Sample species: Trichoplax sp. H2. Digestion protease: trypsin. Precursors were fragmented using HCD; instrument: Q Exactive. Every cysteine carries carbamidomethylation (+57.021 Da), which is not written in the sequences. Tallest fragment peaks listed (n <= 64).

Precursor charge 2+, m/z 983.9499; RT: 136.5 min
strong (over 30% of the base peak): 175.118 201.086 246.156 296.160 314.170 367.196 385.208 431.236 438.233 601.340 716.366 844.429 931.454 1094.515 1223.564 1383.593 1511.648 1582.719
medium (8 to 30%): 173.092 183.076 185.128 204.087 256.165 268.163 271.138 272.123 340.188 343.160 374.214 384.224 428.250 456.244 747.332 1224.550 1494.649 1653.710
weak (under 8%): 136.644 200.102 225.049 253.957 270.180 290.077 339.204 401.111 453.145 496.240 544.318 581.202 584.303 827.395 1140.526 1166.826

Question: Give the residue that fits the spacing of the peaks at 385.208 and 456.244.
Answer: Gap: 71.036 | Match: alanine (A) | Residue mass: 71.037

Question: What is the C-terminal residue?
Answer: Arginine (R)

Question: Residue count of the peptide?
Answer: Number of residues: 18.

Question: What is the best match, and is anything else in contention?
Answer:
1) EALAAQCEYSQDGLGQAR	99%

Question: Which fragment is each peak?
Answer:
175.12 y1
246.16 y2
374.21 y3
431.24 y4
544.32 y5
601.34 y6
716.37 y7
844.43 y8
931.45 y9
1094.52 y10
1223.56 y11
1383.59 y12
1511.65 y13
1653.71 y15
201.09 b2
314.17 b3
385.21 b4
456.24 b5
584.30 b6
827.40 y8-17
183.08 b2-18
296.16 b3-18
367.20 b4-18
438.23 b5-18
173.09 a2
428.25 a5
185.13 internal AL
200.10 internal AQ
256.17 internal ALA
271.14 internal AAQ
290.08 internal CE
343.16 internal DGLG
384.22 internal LAAQ
453.15 internal CEY
581.20 internal QCEY

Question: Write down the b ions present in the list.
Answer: b2, b3, b4, b5 and b6.

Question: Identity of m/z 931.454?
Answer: m/z 931.454 is due to y9, that is, the last 9 residues (SQDGLGQAR), charge 1+.